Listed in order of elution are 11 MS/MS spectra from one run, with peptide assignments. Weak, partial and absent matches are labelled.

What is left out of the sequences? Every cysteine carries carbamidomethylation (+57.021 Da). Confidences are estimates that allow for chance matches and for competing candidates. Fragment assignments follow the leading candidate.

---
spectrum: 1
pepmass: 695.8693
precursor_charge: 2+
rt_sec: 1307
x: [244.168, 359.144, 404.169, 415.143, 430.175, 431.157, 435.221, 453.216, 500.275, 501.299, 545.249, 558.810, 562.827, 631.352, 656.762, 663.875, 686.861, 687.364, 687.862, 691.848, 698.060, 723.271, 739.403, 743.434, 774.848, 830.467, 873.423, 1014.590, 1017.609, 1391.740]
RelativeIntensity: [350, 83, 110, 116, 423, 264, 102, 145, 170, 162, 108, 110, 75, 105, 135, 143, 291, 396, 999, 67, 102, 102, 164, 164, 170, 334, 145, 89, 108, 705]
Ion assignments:
y2: 244.168
b3-H2O: 359.144
b4-H2O: 430.175
int IEEK: 500.275
p-CH4SO++: 663.875
p-H2O++: 686.861
p-H2O++ 13C: 687.364
y6: 743.434
y7: 830.467
y9: 1014.590
Best candidate: QM[+15.9949]TALSIEEKPK 0.90

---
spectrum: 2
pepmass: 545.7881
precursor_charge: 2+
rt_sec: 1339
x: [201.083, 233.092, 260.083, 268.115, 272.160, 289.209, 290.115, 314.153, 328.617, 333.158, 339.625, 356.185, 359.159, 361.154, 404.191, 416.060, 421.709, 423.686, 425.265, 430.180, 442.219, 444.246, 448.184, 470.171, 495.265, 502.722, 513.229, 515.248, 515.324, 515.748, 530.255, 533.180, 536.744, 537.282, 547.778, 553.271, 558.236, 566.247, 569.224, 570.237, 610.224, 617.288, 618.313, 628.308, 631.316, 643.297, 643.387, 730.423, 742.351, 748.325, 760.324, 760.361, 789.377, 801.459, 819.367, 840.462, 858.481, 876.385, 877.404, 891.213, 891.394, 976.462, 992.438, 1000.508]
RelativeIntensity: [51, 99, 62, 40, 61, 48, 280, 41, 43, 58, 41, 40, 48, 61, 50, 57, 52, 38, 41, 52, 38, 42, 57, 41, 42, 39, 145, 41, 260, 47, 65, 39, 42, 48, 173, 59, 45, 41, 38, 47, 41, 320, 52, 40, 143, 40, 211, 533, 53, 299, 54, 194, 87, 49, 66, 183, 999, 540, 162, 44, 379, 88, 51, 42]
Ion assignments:
b2: 233.092
b3: 290.115
a4: 333.158
b4: 361.154
b5-H2O: 430.180
b5: 448.184
y10++: 495.265
y5: 515.324
p-NH3++: 537.282
b6-H2O: 558.236
y6: 643.387
y7: 730.423
y8: 801.459
y9-H2O: 840.462
y9: 858.481
Best candidate: TMGASQGAVLR 0.99
Looks chimeric with: TLGAMSPEER, charge 2, m/z 545.76; its peaks: b3 272.160, y4 530.255, y5 617.288, y6 748.325, y7 819.367, y8 876.385

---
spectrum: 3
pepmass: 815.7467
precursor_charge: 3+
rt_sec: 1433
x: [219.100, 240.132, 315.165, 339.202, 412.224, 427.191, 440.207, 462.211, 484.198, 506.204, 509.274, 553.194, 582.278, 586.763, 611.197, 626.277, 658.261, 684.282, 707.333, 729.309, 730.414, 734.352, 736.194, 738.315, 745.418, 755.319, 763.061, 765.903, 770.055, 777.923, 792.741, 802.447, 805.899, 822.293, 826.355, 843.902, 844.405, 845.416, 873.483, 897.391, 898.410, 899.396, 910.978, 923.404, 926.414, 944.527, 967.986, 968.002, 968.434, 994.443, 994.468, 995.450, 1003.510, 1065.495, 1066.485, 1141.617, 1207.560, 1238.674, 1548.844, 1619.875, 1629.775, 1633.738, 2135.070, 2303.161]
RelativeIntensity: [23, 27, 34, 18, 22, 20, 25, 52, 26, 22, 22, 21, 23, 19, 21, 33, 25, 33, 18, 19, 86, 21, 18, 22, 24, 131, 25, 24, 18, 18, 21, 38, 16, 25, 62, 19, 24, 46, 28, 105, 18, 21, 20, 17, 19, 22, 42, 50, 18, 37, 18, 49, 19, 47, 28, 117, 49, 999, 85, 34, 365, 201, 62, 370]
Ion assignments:
b3: 240.132
int TAAA: 315.165
b5: 440.207
int PPTAAA: 509.274
b7: 626.277
y7: 730.414
b8: 755.319
y17-H2O++: 765.903
b9: 826.355
b10: 897.391
y21++: 968.002
b11: 994.443
y22++: 1003.510
b12: 1065.495
y12: 1141.617
b14: 1207.560
y13: 1238.674
y17: 1548.844
y18: 1619.875
y23: 2135.070
y25: 2303.161
Best candidate: AAPAEADEAAPAAAPPTAAAPAASEKK 0.99

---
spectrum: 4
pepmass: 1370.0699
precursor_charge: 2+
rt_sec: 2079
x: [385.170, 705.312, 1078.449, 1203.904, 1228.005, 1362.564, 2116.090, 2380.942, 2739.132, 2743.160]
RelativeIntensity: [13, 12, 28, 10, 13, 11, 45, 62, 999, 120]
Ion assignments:
y7: 705.312
y23: 2380.942
p: 2739.132
Best candidate: SISAPEPTGEGDWAGDYGEDSVGDDGR 0.60

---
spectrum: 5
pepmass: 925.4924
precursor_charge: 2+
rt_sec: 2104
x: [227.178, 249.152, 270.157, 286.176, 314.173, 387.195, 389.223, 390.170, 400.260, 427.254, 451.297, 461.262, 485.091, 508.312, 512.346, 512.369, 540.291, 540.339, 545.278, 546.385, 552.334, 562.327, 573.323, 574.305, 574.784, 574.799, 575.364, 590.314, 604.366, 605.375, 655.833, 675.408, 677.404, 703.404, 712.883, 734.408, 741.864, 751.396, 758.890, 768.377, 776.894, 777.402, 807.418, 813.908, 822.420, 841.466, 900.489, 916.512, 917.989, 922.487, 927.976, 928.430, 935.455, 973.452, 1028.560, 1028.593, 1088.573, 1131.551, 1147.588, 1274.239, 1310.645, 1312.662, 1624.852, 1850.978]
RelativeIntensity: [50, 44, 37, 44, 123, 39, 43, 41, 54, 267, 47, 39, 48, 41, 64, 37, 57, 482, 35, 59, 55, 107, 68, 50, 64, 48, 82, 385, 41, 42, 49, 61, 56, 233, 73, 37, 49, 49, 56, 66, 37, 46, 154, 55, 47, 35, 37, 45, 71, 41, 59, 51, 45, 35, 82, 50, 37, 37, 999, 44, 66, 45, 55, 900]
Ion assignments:
b2: 227.178
int IAE: 314.173
int YPE: 390.170
b4: 427.254
a5: 512.346
y4: 540.291
b5: 540.339
y10++: 574.305
y11++: 655.833
a6: 675.408
b6: 703.404
y6: 751.396
y13-NH3++: 768.377
y13++: 776.894
y13++ 13C: 777.402
y7: 822.420
b9: 1028.560
y10: 1147.588
y11: 1310.645
Best candidate: IIAELYPEVAPNHVER 0.99

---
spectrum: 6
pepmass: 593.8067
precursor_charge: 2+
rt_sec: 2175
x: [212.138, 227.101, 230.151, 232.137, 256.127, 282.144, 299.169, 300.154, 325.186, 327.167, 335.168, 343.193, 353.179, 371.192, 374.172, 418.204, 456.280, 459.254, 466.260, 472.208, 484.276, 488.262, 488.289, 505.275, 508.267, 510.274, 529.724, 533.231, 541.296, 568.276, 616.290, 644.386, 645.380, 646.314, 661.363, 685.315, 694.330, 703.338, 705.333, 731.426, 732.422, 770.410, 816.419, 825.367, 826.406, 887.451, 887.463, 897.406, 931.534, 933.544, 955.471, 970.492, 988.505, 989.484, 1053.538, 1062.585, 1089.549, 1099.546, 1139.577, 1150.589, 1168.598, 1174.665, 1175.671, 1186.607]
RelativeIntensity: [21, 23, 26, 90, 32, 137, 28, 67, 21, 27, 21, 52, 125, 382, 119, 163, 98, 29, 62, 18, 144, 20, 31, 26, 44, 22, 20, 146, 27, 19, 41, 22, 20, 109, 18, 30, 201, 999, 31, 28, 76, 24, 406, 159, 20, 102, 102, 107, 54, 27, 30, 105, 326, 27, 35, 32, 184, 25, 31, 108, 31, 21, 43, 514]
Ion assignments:
y2: 232.137
b3-H2O: 282.144
b3: 300.154
b4-H2O: 353.179
b4: 371.192
y6: 816.419
y7: 887.463
b8: 955.471
p: 1186.607
Best candidate: LGEAQHRYGR 0.85

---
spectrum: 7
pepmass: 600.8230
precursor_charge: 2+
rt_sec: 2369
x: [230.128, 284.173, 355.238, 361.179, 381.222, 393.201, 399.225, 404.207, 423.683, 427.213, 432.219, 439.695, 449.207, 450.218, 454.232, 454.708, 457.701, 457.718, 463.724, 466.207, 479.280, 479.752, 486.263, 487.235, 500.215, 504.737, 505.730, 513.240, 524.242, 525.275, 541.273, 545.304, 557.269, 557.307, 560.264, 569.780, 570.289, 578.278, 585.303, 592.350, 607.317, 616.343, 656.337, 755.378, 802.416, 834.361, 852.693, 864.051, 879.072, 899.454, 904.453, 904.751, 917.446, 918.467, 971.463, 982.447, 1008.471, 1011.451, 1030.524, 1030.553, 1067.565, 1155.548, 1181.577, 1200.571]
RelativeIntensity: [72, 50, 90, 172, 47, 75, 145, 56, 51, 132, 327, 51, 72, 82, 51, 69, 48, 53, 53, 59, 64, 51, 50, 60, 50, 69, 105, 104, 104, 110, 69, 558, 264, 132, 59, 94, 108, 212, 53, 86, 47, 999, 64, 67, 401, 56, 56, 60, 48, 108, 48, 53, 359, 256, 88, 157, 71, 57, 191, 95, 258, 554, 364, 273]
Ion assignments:
y3: 361.179
y7-NH3++: 393.201
b4: 399.225
y4: 432.219
y8-H2O++: 450.218
y5: 545.304
a5: 557.307
b5: 585.303
y6: 616.343
b6: 656.337
y7: 802.416
y8-H2O: 899.454
y8: 917.446
y9: 1030.524
Best candidate: AVLDWALAEGR 0.99

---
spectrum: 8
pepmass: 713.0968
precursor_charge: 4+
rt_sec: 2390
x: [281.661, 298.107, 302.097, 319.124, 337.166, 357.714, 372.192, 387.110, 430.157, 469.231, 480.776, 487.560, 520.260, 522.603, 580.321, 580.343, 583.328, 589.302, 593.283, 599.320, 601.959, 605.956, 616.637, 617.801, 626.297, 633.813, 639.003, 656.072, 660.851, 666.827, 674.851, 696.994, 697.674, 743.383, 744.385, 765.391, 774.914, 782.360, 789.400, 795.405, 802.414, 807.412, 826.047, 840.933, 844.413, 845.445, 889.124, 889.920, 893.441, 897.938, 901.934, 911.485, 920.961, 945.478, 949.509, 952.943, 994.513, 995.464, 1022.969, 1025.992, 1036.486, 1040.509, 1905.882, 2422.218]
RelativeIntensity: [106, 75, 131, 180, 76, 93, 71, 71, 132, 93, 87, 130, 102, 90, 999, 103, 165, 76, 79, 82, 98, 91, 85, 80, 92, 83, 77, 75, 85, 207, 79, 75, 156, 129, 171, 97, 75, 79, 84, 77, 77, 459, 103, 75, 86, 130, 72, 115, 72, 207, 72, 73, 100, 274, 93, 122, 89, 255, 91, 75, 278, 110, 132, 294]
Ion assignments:
b3: 302.097
y6++: 372.192
b4: 430.157
y5: 580.321
b11-H2O++: 626.297
y6: 743.383
y20+++: 807.412
y15++: 911.485
y8: 945.478
b16++: 952.943
Best candidate: ADDQPAEWDKLHAWLQTTYPQAHK 0.90

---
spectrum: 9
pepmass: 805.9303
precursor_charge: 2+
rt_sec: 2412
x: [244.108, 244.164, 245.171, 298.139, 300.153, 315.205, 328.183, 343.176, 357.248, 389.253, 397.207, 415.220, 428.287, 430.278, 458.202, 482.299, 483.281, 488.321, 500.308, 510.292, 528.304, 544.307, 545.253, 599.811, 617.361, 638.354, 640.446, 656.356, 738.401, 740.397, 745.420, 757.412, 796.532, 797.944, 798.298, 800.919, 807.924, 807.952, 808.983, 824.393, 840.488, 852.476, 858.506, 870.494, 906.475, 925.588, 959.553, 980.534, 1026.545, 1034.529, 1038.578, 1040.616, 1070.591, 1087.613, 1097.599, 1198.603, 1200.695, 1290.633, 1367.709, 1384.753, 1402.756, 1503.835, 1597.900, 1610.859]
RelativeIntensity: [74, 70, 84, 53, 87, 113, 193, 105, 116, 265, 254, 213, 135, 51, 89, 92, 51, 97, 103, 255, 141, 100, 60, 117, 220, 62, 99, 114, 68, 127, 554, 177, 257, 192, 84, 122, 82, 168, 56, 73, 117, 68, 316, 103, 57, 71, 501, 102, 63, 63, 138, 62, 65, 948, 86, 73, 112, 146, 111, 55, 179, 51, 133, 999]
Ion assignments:
b2: 244.108
y2: 244.164
y3: 315.205
b3: 343.176
y4: 428.287
b4: 458.202
y6: 640.446
y8: 796.532
b7-NH3: 798.298
b13: 1367.709
p: 1610.859
Best candidate: WGVDNDQGVLVLAPK 0.90

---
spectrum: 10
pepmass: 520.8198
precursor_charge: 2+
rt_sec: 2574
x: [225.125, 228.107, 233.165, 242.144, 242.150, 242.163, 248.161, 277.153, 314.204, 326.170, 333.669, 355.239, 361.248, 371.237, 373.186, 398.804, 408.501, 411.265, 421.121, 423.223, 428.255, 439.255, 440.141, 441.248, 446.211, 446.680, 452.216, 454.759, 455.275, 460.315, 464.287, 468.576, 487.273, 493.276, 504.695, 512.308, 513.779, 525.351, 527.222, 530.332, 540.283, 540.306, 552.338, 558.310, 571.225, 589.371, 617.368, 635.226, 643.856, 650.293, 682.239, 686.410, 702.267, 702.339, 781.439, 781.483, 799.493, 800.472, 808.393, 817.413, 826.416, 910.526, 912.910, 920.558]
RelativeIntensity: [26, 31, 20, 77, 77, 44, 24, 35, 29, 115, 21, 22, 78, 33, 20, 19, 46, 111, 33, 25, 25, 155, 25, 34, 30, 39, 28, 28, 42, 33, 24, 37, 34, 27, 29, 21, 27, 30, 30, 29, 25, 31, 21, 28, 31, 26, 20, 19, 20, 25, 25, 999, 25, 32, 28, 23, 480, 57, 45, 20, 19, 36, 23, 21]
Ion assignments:
b3: 242.150
b4: 355.239
p-NH3++: 512.308
b7: 540.306
y7: 686.410
y8: 799.493
y10-NH3: 910.526
Best candidate: LAGLGAGARVR 0.50

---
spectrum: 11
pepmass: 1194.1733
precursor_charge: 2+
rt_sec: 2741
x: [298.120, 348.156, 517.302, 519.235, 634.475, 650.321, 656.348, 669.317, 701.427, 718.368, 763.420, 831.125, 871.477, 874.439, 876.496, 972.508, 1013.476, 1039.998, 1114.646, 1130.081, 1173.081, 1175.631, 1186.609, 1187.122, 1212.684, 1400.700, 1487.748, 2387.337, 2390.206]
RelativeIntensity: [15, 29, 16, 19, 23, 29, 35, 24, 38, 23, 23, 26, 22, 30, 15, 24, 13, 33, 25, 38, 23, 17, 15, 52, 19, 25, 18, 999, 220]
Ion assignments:
y5: 517.302
b7: 650.321
y7: 701.427
b8: 763.420
b9: 876.496
b12: 1175.631
y12: 1212.684
p: 2387.337
Best candidate: LHAAGAELIIADVNQVALAEVAAK 0.90

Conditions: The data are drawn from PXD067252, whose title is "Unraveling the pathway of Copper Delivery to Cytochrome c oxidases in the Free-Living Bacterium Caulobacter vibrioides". The sample is from Caulobacter vibrioides NA1000. Sample details: strain: NA1000; material: whole cells. Peptides were produced with trypsin as the protease. The mass spectrometer used for acquisition was timsTOF Pro.